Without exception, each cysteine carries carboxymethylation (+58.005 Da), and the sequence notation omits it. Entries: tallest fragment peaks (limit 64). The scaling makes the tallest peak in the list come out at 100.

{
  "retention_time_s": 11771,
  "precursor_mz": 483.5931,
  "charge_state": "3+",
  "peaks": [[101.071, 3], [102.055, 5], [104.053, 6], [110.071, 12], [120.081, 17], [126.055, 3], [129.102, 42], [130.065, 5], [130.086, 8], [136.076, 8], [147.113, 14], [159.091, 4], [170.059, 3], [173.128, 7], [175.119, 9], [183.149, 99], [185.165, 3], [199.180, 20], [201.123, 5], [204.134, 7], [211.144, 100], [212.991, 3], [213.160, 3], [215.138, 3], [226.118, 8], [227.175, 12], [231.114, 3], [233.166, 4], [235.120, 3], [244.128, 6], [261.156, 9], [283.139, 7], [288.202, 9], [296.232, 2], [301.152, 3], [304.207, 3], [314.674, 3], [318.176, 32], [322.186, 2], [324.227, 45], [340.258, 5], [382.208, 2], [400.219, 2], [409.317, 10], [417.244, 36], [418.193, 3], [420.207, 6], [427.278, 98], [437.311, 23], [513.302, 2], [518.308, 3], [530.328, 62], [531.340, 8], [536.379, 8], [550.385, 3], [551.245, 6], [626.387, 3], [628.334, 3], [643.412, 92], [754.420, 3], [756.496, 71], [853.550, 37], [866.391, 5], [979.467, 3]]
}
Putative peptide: LIDKLDSLMSEGK (prob. 0.90)
Modified residues: none
Molecular formula: C62H109N15O22S
Theoretical neutral mass: 1447.7592 Da
Error: -1.2 ppm
Peak identities:
129.102,y1-H2O
199.180,a2
147.113,y1
227.175,b2
130.086,y1-NH3
204.134,y2
104.053,M immonium
420.207,y4
551.245,y5
102.055,E immonium
866.391,y8
979.467,y9

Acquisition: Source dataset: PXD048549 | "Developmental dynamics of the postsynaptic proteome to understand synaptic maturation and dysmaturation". The study covers Callithrix jacchus and Mus musculus. The sample: health: normal; time: adult; extract: postsynaptic density fraction. The peptides come from proteins digested with trypsin. Fragment spectra were generated by HCD and measured on Q Exactive HF-X.